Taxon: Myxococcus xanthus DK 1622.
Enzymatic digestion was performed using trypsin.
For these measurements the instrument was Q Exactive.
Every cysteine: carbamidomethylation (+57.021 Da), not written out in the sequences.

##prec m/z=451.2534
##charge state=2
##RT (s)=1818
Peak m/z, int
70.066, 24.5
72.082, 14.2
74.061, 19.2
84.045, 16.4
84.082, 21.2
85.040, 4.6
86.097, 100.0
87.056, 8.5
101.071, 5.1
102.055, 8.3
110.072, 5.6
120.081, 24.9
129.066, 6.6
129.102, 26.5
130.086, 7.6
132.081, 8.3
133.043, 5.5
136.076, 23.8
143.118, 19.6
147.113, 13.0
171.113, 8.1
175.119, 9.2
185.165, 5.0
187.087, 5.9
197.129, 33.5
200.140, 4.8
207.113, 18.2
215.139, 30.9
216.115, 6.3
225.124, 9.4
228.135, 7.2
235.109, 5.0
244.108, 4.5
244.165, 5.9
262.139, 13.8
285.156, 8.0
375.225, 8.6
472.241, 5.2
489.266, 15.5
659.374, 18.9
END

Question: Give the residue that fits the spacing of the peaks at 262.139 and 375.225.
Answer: The gap is 113.086, which matches leucine or isoleucine (L/I), residue mass 113.084.

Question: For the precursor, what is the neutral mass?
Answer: Subtract 1.00728 from the m/z and multiply the result by 2: 900.492 Da.

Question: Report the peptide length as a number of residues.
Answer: 8 residues long.

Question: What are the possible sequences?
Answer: ELGLNLDK
Confidence in the match: confident
Next best: none

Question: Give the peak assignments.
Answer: 84.045 is E-18 immonium | 84.082 is K-17 immonium | 86.097 is L/I immonium | 87.056 is N immonium | 102.055 is a_1 | 129.102 is y_1-18 | 130.086 is y_1-17 | 147.113 is y_1 | 215.139 is a_2 | 225.124 is b_2-18 | 262.139 is y_2 | 285.156 is internal GLN | 375.225 is y_3 | 472.241 is y_4-17 | 489.266 is y_4 | 659.374 is y_6

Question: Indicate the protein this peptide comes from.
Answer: DSBA-like thioredoxin domain protein (MXAN_3206, Q1D7G6), residues 55 to 62.